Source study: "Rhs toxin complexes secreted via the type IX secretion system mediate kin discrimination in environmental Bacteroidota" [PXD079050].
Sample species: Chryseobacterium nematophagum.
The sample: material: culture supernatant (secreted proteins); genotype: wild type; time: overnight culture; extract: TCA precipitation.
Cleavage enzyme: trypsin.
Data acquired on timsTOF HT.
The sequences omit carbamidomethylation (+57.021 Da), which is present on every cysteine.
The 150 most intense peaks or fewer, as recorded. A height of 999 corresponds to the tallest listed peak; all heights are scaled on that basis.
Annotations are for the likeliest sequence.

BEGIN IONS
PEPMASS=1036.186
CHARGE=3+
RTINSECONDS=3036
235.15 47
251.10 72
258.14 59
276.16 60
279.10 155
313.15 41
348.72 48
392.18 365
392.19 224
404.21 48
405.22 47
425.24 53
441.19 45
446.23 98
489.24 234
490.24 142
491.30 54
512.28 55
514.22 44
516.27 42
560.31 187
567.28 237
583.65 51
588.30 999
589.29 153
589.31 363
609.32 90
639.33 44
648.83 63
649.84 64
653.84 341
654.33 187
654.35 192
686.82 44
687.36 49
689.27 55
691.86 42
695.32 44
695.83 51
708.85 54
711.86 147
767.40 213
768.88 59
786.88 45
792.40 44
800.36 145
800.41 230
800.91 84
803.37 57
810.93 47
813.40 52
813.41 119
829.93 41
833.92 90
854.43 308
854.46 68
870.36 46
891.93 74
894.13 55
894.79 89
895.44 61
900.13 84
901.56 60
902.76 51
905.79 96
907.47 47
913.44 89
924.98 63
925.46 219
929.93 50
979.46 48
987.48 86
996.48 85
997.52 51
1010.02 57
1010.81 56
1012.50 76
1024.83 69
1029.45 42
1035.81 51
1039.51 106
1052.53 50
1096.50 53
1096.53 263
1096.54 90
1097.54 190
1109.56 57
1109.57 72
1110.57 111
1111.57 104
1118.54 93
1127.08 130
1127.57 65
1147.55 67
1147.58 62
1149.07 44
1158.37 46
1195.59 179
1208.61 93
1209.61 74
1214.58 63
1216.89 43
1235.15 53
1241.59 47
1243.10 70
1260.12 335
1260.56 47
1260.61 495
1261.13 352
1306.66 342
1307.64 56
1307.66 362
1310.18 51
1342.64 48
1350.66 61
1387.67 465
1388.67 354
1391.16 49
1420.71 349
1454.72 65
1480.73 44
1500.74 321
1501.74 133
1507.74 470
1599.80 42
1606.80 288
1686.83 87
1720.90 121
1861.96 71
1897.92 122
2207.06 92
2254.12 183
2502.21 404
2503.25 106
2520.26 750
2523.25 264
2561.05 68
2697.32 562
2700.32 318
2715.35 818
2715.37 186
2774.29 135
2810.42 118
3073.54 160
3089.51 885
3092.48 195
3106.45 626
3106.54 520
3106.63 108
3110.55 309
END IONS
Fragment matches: 276.16 y(2) +EK, 404.21 y(4) +GA, 567.28 y(5) +Y, 767.40 y(7) +SI, 854.43 y(8) +S, 925.46 y(9) +A, 1039.51 y(10) +N, 1096.53 y(11) +G, 1306.66 y(13) +PL, 653.84 y(13)²⁺, 1420.71 y(14) +N, 1507.74 y(15) +S, 1606.80 y(16) +V, 1010.02 y(21)²⁺, 2207.06 y(23) +ST, 1147.55 y(24)²⁺ +S, 1260.12 y(26)²⁺ +PQ, 2715.35 y(28) +PV, 905.79 y(28)³⁺, 279.10 b(2) +DY, 392.18 b(3) +L, 489.24 b(4) +P, 588.30 b(5) +V, 813.41 b(7) +PQ, 987.48 b(9) +SS, 1387.67 b(14), 1500.74 b(15) +I, 1599.80 b(16) +V, 1686.83 b(17) +S, 1897.92 b(19) +NP, 258.14 y(2)-H2O, 2502.21 y(26)-NH3, 2697.32 y(28)-H2O, 2810.42 y(29)-H2O, 1241.59 b(12)-H2O, 2523.25 b(26)-NH3, 251.10 a(2), 560.31 a(5), 3106.54 parent, 313.15 internal-PQS, 405.22 internal-IYGA, 490.24 b(4) 13C, 589.31 b(5) 13C, 1097.54 y(11) 13C, 1260.61 y(26)²⁺ 13C, 1307.66 y(13) 13C, 1388.67 b(14) 13C, 1501.74 b(15) 13C
Best hit: DYLPVPQSSTGNGAIVSNPLGNASSIYGAEK
Probability: 99%
Matched intensity: 53%; Backbone bonds with an ion: 22 of 30; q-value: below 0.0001; From protein: RHS repeat-associated core domain-containing protein (D1632_15395, A0A3M7L9P9); Protein's organism: Chryseobacterium nematophagum; Neutral mass: 3105.536 Da